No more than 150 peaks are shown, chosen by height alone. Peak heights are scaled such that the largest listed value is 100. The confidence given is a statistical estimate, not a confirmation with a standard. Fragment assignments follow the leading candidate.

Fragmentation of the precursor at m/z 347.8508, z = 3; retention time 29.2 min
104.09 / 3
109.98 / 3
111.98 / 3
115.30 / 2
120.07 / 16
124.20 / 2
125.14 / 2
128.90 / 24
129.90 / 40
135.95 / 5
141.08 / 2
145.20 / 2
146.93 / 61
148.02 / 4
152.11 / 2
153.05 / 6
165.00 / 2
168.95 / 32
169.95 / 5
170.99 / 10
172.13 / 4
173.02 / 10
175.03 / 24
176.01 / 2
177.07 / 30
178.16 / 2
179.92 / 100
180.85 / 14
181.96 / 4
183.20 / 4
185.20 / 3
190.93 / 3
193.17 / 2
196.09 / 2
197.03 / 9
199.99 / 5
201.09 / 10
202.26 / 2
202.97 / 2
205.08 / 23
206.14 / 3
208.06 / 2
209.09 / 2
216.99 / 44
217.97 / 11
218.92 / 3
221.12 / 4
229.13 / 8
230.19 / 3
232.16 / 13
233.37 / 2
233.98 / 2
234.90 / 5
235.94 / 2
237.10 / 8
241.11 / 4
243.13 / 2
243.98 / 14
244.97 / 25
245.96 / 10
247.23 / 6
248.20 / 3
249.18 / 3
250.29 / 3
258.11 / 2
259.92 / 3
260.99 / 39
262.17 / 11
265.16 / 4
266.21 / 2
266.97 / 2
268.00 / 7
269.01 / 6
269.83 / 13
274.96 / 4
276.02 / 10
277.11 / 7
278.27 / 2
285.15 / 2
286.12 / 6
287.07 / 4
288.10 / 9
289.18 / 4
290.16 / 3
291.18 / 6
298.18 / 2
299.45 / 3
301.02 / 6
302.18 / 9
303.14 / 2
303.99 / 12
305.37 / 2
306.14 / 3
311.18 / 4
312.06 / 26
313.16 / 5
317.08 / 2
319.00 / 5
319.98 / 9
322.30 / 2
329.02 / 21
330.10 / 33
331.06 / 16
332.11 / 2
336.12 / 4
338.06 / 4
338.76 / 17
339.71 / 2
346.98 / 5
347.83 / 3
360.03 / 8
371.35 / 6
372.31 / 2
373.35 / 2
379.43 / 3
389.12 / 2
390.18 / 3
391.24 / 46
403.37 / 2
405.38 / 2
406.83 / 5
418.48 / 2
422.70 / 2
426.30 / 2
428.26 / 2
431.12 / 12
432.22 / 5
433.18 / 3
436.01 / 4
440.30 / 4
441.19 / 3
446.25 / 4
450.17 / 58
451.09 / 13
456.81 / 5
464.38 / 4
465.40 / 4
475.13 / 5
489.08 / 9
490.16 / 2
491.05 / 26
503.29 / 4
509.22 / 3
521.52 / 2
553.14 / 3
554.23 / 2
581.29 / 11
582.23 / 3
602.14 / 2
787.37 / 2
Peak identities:
m/z 175.03: y1
m/z 312.06: y2
m/z 553.14: y4
m/z 391.24: y6++
m/z 260.99: b2
m/z 489.08: b4
m/z 244.97: b4++
m/z 602.14: b5
m/z 330.10: a3
m/z 109.98: imm. H
m/z 490.16: b4 iso1
Peptide: IM(+15.99)PMLQHR
Match confidence: very likely, 90%
Competing matches: none in contention
Modifications: oxidation on M2
Precursor error: +4.4 ppm
Intensity explained: 17%
Cleavages seen: 5 of 7
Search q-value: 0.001
Protein: Dipeptidyl carboxypeptidase (dcp, P24171)
Residues: 670-677
Precursor neutral mass: 1040.531 Da

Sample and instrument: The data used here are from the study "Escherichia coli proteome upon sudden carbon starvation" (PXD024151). The analysed material came from Escherichia coli. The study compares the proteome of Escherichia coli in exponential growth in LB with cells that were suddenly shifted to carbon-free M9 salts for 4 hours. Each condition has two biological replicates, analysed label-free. The sample: material: cells. The digestion used trypsin. Which instrument and fragmentation? LTQ Orbitrap Elite and CID. Fragment masses are of low resolution, good to about 0.5 m/z.